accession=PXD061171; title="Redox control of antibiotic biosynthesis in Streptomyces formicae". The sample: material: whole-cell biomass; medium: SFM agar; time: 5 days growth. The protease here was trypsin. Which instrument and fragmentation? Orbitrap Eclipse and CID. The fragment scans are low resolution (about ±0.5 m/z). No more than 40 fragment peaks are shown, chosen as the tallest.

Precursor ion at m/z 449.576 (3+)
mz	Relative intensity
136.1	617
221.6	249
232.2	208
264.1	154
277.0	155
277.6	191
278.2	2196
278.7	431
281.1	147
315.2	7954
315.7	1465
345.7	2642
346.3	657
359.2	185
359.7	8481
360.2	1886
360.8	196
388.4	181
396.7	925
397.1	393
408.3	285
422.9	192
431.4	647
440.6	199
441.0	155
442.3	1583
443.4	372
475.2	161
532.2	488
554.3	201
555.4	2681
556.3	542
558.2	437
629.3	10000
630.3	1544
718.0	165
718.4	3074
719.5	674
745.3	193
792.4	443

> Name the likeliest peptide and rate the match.
(tmtpro)-HLYPGNEGR, 0.99

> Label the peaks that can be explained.
629.3: y6, 359.7: b3^2+, 315.2: y6^2+, 718.4: b3, 555.4: b2, 278.2: b2^2+, 442.3: b1, 630.3: y6 isotope, 396.7: y7^2+, 719.5: b3 isotope, 136.1: Imm-Y, 556.3: b2 isotope, 532.2: y5, 792.4: y7, 558.2: b7^2+, 443.4: b1 isotope, 408.3: b4^2+, 221.6: b1^2+, 232.2: y2

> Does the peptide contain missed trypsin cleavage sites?
No.